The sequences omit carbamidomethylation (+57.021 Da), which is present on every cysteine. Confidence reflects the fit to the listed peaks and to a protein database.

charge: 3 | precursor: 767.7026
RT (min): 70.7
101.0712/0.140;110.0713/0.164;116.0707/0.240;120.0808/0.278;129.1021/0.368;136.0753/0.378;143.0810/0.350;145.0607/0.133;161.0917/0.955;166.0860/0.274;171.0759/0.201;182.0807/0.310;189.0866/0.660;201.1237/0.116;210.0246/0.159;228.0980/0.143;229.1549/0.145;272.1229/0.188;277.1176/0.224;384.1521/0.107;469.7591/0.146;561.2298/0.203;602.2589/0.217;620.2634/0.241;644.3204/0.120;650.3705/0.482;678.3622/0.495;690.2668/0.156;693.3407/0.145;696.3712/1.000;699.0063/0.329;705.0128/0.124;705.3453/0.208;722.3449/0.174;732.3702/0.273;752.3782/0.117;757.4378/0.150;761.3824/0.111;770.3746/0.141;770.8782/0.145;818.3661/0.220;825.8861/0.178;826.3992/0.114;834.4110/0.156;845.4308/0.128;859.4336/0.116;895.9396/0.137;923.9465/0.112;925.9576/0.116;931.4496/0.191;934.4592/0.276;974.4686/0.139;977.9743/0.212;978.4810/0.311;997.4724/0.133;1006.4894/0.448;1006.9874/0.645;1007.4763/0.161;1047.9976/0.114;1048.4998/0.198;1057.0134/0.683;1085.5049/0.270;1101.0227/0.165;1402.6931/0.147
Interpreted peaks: 101.0712 -> imm. Q; 110.0713 -> imm. H; 120.0808 -> imm. F; 145.0607 -> GS internal; 161.0917 -> a2; 166.0860 -> y1; 171.0759 -> b2-H2O; 189.0866 -> b2; 201.1237 -> SI internal; 272.1229 -> b3-H2O; 277.1176 -> y2-H2O; 561.2298 -> y4; 690.2668 -> y5; 705.0128 -> y18+++; 705.3453 -> y18+++ isotope; 770.3746 -> y12++; 770.8782 -> y12++ isotope; 818.3661 -> y6; 825.8861 -> y13-NH3++; 834.4110 -> y13++; 925.9576 -> y15-NH3++; 931.4496 -> y7; 934.4592 -> y15++; 977.9743 -> y16++; 978.4810 -> y16++ isotope; 997.4724 -> y17-H2O++; 1006.4894 -> y17++; 1006.9874 -> y17++ isotope; 1047.9976 -> y18-H2O++; 1048.4998 -> y18-NH3++; 1057.0134 -> y18++; 1402.6931 -> y11
Candidates, best first:
* TSTGSSIQHTQELLKEHEEF | 99%
Mods: none | Formula: C98H153N27O37 | Calculated monoisotopic mass: 2300.0921 Da | Error: -2.6 ppm | Intensity explained: 53% | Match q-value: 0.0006 | Protein: Triple functional domain protein (TRIO, O75962) | Protein positions: 1166-1185 | Taxon: Homo sapiens | Measured neutral mass: 2300.086 Da | Peptide ends: one end was not made by the enzyme | Order not fixed by the main ion series: T1-S2, S6-I7, T10-L13, H17-E19

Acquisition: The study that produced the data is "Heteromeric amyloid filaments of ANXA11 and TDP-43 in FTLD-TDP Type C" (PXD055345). This sample is of Homo sapiens origin. Recorded for this sample: material: prefrontal cortex, sarkosyl-insoluble filament extract; clinical group: FTLD-TDP type C; extract: sarkosyl-insoluble, chymotrypsin digest; fraction: 2. Protease: chymotrypsin. Spectra were recorded on Q Exactive Plus using HCD fragmentation.